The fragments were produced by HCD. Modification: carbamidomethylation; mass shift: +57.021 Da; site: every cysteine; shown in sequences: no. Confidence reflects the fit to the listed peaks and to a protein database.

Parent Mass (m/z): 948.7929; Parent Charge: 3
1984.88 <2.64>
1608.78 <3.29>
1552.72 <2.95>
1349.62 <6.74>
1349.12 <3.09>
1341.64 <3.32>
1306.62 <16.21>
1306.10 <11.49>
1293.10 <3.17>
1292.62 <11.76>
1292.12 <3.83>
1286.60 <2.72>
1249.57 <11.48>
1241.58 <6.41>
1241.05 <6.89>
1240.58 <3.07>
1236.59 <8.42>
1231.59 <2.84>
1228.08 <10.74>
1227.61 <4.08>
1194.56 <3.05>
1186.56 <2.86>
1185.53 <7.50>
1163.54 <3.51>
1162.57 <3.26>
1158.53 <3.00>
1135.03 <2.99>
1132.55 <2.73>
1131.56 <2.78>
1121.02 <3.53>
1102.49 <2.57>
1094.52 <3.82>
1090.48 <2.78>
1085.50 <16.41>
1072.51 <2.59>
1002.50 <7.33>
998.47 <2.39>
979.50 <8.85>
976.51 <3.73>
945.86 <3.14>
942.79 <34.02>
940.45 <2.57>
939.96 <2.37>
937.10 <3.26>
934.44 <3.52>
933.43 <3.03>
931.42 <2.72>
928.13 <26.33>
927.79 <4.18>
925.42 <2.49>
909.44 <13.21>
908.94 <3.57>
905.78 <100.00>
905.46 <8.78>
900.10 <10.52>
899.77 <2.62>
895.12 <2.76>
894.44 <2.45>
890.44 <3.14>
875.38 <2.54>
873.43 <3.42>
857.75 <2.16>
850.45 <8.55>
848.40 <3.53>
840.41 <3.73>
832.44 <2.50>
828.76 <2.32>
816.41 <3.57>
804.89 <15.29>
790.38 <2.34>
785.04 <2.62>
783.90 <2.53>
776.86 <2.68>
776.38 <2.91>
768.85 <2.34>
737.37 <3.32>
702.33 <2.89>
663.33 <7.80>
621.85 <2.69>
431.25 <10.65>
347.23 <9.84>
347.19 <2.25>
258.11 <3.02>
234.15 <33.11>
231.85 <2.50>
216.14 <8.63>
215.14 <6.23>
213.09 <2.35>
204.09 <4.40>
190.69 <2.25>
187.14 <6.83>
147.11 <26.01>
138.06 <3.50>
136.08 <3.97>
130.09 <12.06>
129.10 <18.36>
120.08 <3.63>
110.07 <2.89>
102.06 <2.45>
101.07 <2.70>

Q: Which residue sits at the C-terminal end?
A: Lysine, written K.

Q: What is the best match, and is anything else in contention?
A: EPRAPWIEQEGPEYWDRETQISK
Chance of being right: 0.99
Lower-ranked matches: none found

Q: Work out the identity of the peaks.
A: {"immonium Q": 101.07, "a1": 102.06, "y1-H2O": 129.10, "y1-NH3": 130.09, "immonium Y": 136.08, "y1": 147.11, "y2-H2O": 216.14, "y2": 234.15, "y3": 347.23, "y7 2+": 431.25, "y10 2+": 663.33, "b6": 737.37, "y12 2+": 776.38, "y13 2+": 804.89, "b7-H2O": 832.44, "b7": 850.45, "y21 3+": 873.43, "y22 3+": 905.78, "y15 2+": 933.43, "parent-H2O 3+": 942.79, "y8": 976.51, "b8": 979.50, "b18 2+": 1135.03, "y9": 1162.57, "b19 2+": 1185.53, "y20 2+": 1231.59, "b10": 1236.59, "b20-H2O 2+": 1240.58, "b20-NH3 2+": 1241.05, "b20 2+": 1249.57, "b21 2+": 1306.10, "b22 2+": 1349.62, "y13": 1608.78}